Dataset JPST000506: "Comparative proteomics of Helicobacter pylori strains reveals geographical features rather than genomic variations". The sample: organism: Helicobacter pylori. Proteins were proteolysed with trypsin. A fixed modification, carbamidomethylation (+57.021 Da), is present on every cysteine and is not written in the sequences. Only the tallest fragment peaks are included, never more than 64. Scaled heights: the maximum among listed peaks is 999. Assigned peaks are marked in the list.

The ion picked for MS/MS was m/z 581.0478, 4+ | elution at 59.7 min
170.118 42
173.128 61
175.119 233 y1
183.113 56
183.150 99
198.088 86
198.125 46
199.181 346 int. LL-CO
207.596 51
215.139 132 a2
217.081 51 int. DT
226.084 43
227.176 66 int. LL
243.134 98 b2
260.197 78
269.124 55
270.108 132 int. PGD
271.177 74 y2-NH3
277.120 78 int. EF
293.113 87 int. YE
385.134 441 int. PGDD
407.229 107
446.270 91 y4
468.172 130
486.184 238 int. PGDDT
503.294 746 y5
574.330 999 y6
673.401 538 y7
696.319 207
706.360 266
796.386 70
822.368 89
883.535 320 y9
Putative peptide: ELLSAYEFPGDDTPIVAGSALR (confidence 90%)
Theoretical neutral mass: 2320.1587 Da
Precursor error: +1.5 ppm
Matched intensity: 76%
Bond coverage: 7 of 21
Protein: Elongation factor Tu (tuf, P56003)
Organism: Helicobacter pylori
Residues whose order the peaks leave open: E1-L2, L3-T13, P14-I15, S19-L21